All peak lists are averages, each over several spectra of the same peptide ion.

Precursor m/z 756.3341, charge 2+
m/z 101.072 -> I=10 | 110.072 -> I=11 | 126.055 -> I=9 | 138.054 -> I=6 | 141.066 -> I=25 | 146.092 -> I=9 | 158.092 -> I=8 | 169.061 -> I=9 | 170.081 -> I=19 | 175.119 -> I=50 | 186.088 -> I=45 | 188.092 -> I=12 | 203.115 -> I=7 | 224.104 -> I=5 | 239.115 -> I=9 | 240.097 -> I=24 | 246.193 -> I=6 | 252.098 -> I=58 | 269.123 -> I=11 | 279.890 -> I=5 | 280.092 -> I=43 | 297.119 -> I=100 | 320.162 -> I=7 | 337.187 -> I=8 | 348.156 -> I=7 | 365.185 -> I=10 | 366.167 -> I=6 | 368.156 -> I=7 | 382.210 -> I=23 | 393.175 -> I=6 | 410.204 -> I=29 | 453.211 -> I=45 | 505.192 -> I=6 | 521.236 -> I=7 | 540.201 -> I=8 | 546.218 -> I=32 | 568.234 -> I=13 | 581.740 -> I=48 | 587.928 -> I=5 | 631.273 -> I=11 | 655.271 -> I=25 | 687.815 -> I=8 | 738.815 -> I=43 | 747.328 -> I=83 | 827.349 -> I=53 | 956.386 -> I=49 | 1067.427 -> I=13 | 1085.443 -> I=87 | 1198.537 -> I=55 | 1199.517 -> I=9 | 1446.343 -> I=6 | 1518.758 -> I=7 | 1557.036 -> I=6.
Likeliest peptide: [Carbamidomethyl]-QQIEEATSDYDR 0.99
Monoisotopic mass: 1510.6536 Da | Matched intensity: 55% | From protein: Chaperonin GroEL (groEL, P0A6F5) | Residues: 351-362 | Order not shown by the fragments: A6-T7, Y10-D11
Identified fragments: 175.119 is y1+; 453.211 is y3+; 568.234 is y4+; 655.271 is y5+; 827.349 is y7+; 956.386 is y8+; 1085.443 is y9+; 1198.537 is y10+; 186.088 is b1+; 1067.427 is y9-H2O+; 297.119 is b2-NH3+; 410.204 is b3-NH3+; 158.092 is a1+; 747.328 is parent-H2O++; 101.072 is imm(Q)

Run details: Sampled organism(s): Escherichia coli. Fragmentation: HCD.